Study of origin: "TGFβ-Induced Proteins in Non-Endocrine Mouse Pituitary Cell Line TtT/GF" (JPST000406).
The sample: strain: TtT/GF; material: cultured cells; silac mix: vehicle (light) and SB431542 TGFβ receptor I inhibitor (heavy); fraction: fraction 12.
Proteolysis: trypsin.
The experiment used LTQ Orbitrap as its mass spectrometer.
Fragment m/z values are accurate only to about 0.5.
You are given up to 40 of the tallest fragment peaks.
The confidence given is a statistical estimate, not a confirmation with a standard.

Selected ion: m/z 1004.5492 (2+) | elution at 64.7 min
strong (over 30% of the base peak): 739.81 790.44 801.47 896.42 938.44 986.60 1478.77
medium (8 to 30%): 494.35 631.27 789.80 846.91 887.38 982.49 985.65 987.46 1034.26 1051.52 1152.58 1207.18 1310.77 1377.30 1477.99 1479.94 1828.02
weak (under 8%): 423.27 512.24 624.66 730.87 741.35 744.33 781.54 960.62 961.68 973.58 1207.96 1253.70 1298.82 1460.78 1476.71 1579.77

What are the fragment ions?
ion	m/z
y3 +LER[Label:13C(6)]	423.27
y4 +A	494.35
y5 +H	631.27
y6 +L	744.33
y7 +G	801.47
y8 +H	938.44
y9 +I	1051.52
y10 +T	1152.58
y11 +T	1253.70
y12 +G	1310.77
y14 +PA	1478.77
y14^2	739.81
y15 +T	1579.77
y15^2	790.44
y16^2 +L	846.91
y17^2 +V	896.42
b18	1828.02
y14-18	1460.78
y14-18^2	730.87
y15-18^2	781.54
y17-18^2	887.38
b5-18	512.24
y14 M+1	1479.94

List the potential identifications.
TDVLTPAGTTIHGLHALER[Label:13C(6)]
Posterior probability: 0.99

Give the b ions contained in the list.
b18.

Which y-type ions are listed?
y3, y4, y5, y6, y7, y8, y9, y10, y11, y12, y14, y15, y16 and y17.